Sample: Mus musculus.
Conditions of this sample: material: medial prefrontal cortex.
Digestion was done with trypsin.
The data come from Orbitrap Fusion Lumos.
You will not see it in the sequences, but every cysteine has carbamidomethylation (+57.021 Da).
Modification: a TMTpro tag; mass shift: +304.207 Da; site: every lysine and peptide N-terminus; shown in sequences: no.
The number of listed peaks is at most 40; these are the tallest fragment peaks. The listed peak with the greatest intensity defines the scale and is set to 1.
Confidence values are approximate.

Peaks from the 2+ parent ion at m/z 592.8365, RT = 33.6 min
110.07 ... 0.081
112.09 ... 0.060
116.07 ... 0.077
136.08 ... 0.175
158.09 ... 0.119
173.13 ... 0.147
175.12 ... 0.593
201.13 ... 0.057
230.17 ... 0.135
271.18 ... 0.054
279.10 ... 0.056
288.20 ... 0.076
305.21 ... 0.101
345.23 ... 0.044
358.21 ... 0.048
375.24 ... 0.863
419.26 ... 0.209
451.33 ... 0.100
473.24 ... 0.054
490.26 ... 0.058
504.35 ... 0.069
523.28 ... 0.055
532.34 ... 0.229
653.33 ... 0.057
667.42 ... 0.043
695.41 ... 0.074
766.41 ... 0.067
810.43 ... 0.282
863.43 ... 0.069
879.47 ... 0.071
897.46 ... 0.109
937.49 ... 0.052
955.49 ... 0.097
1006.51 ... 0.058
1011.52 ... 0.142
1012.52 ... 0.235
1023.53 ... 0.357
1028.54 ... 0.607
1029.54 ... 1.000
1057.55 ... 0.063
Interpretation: NLYDSIR [secure]
Modifications: only the fixed ones
Chemical formula: C46[13C]7H86N12[15N]2O16
Monoisotopic mass: 1183.6522 Da
Precursor mass error: +5.3 ppm
Backbone bonds with an ion: 6 of 6
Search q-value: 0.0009
Taxon: Mus musculus
Observed mass: 1183.658 Da
Annotation:
mz,ion
375.24,y3
175.12,y1
810.43,b4
532.34,b2
419.26,b1
136.08,immonium Y
173.13,SI-28 internal
158.09,y1-17
897.46,b5
305.21,whole tag
288.20,y2
695.41,b3
879.47,b5-18
504.35,a2
766.41,y6
112.09,immonium R-17
490.26,y4
201.13,SI internal
653.33,y5
279.10,YD internal
271.18,y2-17
473.24,y4-17
358.21,y3-17
667.42,a3